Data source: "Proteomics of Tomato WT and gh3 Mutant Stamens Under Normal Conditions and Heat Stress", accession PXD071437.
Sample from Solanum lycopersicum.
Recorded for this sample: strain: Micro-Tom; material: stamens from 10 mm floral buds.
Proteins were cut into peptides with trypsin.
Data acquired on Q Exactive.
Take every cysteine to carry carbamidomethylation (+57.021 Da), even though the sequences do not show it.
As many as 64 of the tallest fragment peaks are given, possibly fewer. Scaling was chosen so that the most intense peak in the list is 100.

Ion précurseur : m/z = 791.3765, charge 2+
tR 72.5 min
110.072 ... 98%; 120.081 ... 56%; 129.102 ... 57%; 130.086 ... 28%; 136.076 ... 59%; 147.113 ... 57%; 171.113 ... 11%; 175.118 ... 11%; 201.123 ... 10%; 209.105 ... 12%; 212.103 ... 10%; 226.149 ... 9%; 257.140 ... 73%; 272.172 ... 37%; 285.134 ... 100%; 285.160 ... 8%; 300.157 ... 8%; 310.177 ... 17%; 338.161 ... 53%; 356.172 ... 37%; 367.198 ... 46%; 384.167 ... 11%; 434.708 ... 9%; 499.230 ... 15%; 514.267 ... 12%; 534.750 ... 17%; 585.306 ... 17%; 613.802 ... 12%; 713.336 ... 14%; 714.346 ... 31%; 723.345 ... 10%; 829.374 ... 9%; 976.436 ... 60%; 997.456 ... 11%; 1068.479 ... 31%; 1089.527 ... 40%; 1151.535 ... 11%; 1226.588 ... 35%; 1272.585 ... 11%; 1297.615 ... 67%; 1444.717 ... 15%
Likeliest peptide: HFAHLFDEAFGYK
Estimated confidence: very strong, 99%
PTMs: none | Chemical formula: C77H100N18O19 | Share of listed intensity explained: 87% | Bond coverage: 11 of 12 | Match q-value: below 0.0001 | Source protein: Uncharacterized protein (A0A3Q7ENG6) | Location: 146-158 | Protein's organism: Solanum lycopersicum | Measured neutral mass: 1580.738 Da
Explained peaks: 110.072 (immonium H) | 120.081 (immonium F) | 129.102 (y1-H2O) | 130.086 (y1-NH3) | 136.076 (immonium Y) | 147.113 (y1) | 209.105 (AH internal) | 257.140 (a2) | 285.134 (b2) | 310.177 (y2) | 338.161 (b3-H2O) | 356.172 (b3) | 367.198 (y3) | 434.708 (b7 2+) | 499.230 (b8 2+) | 514.267 (y4) | 534.750 (b9 2+) | 585.306 (y5) | 613.802 (y10 2+) | 714.346 (y6) | 829.374 (y7) | 976.436 (y8) | 997.456 (b8) | 1068.479 (b9) | 1089.527 (y9) | 1226.588 (y10) | 1272.585 (b11) | 1297.615 (y11)